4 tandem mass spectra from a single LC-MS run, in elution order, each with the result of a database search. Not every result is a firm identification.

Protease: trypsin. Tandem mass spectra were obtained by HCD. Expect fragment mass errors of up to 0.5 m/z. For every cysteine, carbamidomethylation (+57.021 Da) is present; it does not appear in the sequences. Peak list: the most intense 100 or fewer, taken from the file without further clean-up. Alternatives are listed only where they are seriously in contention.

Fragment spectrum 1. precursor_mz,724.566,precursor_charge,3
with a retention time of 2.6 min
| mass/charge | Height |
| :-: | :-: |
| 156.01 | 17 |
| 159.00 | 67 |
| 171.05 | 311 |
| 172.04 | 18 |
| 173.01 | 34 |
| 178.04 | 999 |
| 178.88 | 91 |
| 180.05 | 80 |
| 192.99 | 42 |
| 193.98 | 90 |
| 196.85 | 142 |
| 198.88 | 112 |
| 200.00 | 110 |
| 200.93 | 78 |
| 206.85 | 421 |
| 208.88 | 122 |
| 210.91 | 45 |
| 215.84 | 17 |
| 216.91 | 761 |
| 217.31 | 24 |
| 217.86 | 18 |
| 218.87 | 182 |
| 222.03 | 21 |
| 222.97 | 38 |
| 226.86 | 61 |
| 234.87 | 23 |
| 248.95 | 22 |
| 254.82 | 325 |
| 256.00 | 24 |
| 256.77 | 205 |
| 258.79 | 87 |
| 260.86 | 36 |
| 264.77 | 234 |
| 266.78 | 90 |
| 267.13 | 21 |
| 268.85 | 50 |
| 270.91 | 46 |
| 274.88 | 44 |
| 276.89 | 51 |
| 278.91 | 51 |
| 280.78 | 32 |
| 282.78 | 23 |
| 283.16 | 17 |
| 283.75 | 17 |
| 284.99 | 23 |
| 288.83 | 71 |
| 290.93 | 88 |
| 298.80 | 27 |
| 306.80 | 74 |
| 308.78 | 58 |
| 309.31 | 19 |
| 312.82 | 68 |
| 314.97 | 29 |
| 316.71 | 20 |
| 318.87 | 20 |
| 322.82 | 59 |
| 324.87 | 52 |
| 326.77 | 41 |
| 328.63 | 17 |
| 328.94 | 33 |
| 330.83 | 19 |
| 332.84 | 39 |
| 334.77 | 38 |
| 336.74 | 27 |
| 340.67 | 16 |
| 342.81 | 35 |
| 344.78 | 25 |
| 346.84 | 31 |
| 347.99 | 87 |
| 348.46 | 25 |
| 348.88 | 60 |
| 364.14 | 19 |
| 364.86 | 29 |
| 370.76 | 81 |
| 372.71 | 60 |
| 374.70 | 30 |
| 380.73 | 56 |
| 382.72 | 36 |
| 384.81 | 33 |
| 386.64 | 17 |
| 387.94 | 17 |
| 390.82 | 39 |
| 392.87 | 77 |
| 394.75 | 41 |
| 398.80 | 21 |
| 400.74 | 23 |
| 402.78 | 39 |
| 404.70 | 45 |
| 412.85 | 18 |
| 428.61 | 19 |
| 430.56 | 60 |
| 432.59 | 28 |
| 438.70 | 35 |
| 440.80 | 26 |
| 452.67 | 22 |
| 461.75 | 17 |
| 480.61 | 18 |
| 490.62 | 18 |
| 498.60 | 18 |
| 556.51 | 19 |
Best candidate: no peptide assigned
Measured neutral mass: 2170.676 Da

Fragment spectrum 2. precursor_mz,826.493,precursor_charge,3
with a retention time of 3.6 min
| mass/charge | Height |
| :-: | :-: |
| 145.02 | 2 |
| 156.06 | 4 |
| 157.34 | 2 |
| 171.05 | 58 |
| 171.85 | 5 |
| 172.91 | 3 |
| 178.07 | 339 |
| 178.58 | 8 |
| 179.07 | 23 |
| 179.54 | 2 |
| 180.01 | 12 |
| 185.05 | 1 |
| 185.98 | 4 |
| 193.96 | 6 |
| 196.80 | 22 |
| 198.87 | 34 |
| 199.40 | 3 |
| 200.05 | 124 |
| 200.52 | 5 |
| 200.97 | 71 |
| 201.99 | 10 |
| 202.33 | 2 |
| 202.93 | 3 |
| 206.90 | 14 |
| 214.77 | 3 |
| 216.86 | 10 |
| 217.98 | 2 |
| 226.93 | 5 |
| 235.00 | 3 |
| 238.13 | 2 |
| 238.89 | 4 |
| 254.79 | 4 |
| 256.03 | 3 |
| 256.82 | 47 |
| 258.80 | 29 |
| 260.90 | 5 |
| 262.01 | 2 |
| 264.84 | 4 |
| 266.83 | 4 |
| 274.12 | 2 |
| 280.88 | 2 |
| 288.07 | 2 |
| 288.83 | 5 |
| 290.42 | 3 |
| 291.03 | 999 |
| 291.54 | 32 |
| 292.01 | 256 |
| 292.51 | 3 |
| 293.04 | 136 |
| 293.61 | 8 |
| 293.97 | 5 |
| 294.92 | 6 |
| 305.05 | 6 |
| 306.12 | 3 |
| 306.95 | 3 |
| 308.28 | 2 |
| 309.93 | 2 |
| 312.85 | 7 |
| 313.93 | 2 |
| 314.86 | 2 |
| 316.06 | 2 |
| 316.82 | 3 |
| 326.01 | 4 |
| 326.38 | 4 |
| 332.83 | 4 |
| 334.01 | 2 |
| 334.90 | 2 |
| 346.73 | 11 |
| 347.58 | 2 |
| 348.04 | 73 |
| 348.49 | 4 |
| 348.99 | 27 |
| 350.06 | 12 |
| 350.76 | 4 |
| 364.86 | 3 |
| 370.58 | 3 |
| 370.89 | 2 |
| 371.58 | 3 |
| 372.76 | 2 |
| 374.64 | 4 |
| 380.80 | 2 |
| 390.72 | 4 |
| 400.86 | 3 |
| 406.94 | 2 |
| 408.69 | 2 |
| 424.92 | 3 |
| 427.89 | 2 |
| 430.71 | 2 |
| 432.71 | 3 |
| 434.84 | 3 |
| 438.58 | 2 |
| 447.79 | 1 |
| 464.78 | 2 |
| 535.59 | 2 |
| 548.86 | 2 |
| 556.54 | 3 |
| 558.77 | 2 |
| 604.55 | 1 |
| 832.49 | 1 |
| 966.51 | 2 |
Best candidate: unassigned
Measured neutral mass: 2476.457 Da

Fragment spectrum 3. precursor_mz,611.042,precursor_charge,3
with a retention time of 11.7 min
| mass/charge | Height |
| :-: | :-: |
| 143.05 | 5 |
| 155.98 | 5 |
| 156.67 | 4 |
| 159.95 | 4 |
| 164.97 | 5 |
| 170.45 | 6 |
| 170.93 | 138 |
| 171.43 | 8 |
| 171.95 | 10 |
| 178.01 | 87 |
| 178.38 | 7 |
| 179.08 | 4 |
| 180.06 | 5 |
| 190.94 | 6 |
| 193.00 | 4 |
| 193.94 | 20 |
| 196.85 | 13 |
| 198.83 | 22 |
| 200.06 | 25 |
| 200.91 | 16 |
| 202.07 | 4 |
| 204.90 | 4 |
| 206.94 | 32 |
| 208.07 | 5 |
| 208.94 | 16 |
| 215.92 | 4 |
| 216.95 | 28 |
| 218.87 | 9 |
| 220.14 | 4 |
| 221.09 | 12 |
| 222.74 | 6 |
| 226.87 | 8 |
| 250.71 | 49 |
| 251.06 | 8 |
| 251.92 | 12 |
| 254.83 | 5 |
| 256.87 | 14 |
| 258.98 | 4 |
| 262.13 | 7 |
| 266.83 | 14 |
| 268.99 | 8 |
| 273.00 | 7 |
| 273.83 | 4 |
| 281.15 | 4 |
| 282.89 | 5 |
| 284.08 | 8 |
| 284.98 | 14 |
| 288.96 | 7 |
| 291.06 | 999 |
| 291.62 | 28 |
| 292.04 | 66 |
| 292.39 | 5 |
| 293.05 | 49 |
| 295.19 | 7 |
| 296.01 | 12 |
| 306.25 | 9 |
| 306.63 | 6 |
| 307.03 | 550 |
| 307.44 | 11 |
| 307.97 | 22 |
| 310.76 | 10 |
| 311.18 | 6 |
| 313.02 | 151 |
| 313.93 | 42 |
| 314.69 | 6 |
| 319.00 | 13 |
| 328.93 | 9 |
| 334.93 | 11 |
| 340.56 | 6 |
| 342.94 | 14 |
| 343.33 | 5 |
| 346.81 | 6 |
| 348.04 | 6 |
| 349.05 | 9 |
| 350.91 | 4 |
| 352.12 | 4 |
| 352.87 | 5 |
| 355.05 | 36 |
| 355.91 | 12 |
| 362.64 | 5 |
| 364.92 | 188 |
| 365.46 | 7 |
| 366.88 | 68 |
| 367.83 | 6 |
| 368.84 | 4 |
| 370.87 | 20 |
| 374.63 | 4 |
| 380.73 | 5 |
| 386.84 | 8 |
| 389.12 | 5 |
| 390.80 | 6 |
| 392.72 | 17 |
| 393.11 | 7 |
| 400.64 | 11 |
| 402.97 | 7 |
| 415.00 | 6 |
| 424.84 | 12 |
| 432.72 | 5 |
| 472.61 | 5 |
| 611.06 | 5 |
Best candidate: no peptide assigned
Measured neutral mass: 1830.104 Da

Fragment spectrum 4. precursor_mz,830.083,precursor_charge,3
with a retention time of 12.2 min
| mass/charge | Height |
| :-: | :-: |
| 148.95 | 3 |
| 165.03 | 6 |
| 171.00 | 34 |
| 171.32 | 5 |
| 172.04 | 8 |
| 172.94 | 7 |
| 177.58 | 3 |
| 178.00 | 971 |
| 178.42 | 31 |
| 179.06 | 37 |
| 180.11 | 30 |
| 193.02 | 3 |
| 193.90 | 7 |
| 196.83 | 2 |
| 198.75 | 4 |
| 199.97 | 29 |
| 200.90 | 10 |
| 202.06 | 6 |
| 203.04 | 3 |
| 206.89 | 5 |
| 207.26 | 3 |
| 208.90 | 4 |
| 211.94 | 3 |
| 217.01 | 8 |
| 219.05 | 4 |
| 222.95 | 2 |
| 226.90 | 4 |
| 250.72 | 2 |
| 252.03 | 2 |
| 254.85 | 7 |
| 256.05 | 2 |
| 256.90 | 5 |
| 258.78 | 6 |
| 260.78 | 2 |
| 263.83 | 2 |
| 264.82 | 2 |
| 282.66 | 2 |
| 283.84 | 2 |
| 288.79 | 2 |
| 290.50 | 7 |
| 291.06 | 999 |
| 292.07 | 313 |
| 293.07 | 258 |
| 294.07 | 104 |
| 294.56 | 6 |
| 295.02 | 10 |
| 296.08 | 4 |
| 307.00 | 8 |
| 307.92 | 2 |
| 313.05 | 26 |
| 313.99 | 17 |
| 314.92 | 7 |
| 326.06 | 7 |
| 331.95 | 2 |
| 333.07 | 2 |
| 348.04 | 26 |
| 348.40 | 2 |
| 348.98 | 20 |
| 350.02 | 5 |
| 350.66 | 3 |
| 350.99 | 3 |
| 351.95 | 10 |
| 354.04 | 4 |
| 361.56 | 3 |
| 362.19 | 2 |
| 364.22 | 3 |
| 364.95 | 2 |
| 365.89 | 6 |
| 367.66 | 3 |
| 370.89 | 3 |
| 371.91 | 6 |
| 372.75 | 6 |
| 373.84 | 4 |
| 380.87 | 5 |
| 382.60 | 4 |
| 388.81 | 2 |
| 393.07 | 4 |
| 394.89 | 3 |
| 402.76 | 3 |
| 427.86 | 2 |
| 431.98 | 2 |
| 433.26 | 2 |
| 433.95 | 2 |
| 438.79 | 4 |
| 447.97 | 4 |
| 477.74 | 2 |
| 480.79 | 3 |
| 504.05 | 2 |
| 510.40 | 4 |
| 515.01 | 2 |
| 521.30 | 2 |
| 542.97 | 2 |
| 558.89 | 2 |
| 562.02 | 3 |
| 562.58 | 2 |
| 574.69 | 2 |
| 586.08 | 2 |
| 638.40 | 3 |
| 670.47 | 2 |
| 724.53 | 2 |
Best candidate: not identified
Measured neutral mass: 2487.227 Da